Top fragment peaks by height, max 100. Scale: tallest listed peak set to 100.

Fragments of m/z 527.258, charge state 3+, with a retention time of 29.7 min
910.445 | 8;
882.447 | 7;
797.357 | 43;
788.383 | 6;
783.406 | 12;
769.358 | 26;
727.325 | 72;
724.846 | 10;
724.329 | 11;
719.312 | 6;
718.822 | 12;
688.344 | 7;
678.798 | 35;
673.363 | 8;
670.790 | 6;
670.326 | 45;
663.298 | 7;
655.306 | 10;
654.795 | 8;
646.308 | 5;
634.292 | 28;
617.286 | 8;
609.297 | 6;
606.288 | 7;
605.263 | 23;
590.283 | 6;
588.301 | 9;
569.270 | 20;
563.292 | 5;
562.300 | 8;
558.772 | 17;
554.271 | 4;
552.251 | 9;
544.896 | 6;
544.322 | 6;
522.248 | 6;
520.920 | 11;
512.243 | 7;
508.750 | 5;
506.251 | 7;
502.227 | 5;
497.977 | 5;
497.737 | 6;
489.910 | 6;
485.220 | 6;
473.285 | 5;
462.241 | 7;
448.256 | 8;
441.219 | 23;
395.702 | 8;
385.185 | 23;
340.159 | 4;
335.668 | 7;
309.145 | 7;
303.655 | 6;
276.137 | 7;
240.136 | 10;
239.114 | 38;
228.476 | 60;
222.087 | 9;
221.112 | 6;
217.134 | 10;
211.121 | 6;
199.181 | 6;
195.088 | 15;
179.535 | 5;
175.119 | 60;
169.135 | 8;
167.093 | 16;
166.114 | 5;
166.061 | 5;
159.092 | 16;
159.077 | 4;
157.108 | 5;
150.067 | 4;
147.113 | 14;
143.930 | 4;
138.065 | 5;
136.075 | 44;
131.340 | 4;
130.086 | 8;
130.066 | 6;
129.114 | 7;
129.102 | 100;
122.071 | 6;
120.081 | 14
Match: AFRDGSYLTQHER
Reliability: 0.99
Other candidates: none
PTMs: none | Molecular formula: C68H102N22O22 | Theoretical neutral mass: 1578.7539 Da | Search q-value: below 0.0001 | From protein: Zinc finger protein 329 (ZNF329, Q86UD4) | Taxon: Homo sapiens | Observed mass: 1578.752 Da | Residues whose order the peaks leave open: A1-S6, H11-E12
Fragment annotation:
  120.081 immonium F
  129.114 immonium R
  136.075 immonium Y
  157.108 y1-H2O
  175.119 y1
  221.112 y3++
  276.137 y4-H2O++
  335.668 y5++
  441.219 y3
  497.737 b9-NH3++
  506.251 b9++
  508.750 y8-NH3++
  552.251 y4-NH3
  569.270 y4
  634.292 b6
  670.326 y5
  769.358 a7
  783.406 y6
  797.357 b7
  882.447 a8
  910.445 b8

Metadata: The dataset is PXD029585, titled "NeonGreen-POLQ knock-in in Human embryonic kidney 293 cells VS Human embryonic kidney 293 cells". The sample material stems from Homo sapiens. Conditions of this sample: strain: HEK-293T; material: nuclear extract; extract: mNeonGreen-Trap immunoprecipitation. Digestion of the proteins employed trypsin. Mass spectrometer: Orbitrap Exploris 480. Fragmentation method: HCD.